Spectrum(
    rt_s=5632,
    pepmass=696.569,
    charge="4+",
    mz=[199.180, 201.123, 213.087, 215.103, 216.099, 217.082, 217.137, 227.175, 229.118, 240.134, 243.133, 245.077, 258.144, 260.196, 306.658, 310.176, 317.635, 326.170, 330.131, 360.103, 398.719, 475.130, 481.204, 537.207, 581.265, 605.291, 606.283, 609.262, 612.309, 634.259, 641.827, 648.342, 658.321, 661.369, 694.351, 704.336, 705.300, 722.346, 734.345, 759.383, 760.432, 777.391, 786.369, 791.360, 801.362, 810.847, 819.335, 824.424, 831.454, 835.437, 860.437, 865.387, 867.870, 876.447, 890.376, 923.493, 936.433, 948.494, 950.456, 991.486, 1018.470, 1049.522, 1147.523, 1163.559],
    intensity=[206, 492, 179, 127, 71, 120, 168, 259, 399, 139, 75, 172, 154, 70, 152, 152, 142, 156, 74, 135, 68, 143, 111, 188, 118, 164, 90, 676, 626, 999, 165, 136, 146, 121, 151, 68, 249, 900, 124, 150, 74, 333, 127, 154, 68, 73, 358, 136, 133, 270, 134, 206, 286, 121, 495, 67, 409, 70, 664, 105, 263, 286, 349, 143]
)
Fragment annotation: 537.207: y4, 634.259: y5 +P, 317.635: y5^2, 705.300: y6 +A, 819.335: y7 +N, 890.376: y8 +A, 1018.470: y9 +K, 1147.523: y10 +E, 867.870: y15^2, 229.118: b2 +LD, 481.204: b4 +HD, 609.262: b6 +GA, 722.346: b7 +I, 835.437: b8 +L, 950.456: b9 +D, 1049.522: b10 +V, 217.082: y3-17^2, 704.336: b7-18, 201.123: a2, 581.265: a6, 694.351: a7, 199.180: internal IL-28, 215.103: internal DV, 227.175: internal IL, 240.134: internal EK-18, 243.133: internal IE, 245.077: internal DE, 258.144: internal EK, 330.131: internal DVD, 360.103: internal DED, 475.130: internal DEDD
Potential peptides:
#1 LDHDGAILDVDEDDIEKANAPSC[+57.0215]DR (confidence 0.99)
Modified residues: carbamidomethylation on C23 | Theoretical neutral mass: 2782.2352 Da | Bond coverage: 14 of 24 | Order not fixed by the main ion series: L1-D2, H3-D4, G5-A6, D11-I15, S22-R25

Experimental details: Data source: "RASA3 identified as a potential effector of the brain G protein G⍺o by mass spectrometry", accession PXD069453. Organism(s): Mus musculus. Recorded for this sample: material: whole brain lysate immunoprecipitate; treatment: anti-Gαo IP, GDP; dose: 100 µM nucleotide; extract: gel plug in-gel tryptic digest. The enzyme used for digestion was trypsin. For these measurements the instrument was Q Exactive Plus.